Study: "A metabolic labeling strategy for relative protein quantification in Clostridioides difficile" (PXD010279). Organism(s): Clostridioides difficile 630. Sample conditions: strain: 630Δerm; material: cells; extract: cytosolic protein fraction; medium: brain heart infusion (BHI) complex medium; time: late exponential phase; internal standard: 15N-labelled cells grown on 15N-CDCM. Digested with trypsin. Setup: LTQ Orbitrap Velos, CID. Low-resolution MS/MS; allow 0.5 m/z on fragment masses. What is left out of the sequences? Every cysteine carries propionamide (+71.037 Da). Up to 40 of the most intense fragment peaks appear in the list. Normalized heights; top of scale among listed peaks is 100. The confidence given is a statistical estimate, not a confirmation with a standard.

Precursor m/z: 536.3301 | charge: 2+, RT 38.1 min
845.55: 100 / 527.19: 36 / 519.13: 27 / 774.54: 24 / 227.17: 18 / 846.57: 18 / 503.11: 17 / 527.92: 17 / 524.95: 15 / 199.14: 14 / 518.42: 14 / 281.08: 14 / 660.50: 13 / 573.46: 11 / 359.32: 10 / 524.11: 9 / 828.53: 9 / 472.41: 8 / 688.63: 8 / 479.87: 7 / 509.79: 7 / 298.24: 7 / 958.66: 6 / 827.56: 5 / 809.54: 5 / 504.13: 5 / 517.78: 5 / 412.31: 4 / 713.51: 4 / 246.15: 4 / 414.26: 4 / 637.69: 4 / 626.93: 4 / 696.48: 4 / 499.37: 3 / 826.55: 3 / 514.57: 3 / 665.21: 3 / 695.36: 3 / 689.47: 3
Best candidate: ILANSTIIAR
Assignment confidence: 99%
Modifications: none; Theoretical neutral mass: 1070.6448 Da; Precursor error: +0.8 ppm; Intensity explained: 66%; Cleavages seen: 8 of 9; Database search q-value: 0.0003; From protein: Probable cytosol aminopeptidase (pepA, Q18BF9); Location: 165-174
Assignments: y8+ at 845.55; parent-H2O++ at 527.19; y7+ at 774.54; b2+ at 227.17; y8+ iso1 at 846.57; a2+ at 199.14; y6+ at 660.50; y5+ at 573.46; y3+ at 359.32; y8-NH3+ at 828.53; y4+ at 472.41; y9++ at 479.87; b3+ at 298.24; y9+ at 958.66; y8-H2O+ at 827.56; b8-NH3+ at 809.54; b4+ at 412.31; b7+ at 713.51; y2+ at 246.15; b7-NH3+ at 696.48; b5+ at 499.37; b8+ at 826.55